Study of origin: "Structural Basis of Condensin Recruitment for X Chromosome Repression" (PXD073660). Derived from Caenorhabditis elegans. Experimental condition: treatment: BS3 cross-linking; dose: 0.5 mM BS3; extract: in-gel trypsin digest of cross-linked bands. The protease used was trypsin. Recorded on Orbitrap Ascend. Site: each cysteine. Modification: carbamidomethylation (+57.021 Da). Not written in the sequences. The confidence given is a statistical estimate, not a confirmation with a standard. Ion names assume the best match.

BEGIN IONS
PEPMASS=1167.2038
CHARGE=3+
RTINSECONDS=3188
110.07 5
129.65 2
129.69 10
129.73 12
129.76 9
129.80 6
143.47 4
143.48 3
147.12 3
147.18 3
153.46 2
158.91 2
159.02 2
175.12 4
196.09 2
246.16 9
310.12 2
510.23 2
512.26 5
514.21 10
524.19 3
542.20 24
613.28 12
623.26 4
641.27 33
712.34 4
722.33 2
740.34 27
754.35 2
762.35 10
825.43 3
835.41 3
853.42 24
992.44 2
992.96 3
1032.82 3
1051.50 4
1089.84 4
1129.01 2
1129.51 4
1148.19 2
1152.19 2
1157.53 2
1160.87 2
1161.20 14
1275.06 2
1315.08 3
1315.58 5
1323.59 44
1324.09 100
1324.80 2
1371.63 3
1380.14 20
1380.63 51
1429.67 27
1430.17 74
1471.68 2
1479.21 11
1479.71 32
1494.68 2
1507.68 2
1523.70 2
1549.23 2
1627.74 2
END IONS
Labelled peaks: immonium H = 110.07; y1 = 175.12; y2 = 246.16; internal-DGH = 310.12; y4 = 512.26; a5 = 514.21; b5-H2O = 524.19; b5 = 542.20; a6 = 613.28; b6-H2O = 623.26; b6 = 641.27; a7 = 712.34; b7-H2O = 722.33; b7 = 740.34; y12 2+ = 762.35; a8 = 825.43; b8-H2O = 835.41; b8 = 853.42; y16 2+ = 992.44; y18 2+ = 1129.01; y18 2+ isotope = 1129.51; p-H2O 3+ = 1160.87; p-NH3 3+ = 1161.20; y20 2+ = 1275.06; y21-NH3 2+ = 1315.08; y21-NH3 2+ isotope = 1315.58; y21 2+ = 1323.59; y21 2+ isotope = 1324.09; y22-NH3 2+ = 1371.63; y22 2+ = 1380.14; y22 2+ isotope = 1380.63; y24 2+ = 1479.21; y24 2+ isotope = 1479.71; y12 = 1523.70
Ranking:
1. MTDGHVVLPYECISMIEPHREAYEEHEAR as its M+1 isotope | high, 90%
Modifications: only the fixed ones; Elemental formula: C150H228N42O49S3; Calculated mass: 3497.5802 Da; Intensity explained: 71%; Measured neutral mass: 3498.590 Da (M+1 peak); Order taken from the database: M1-H5, Y10-E11, C12-I13, S14-E17, P18-E25, H26-E27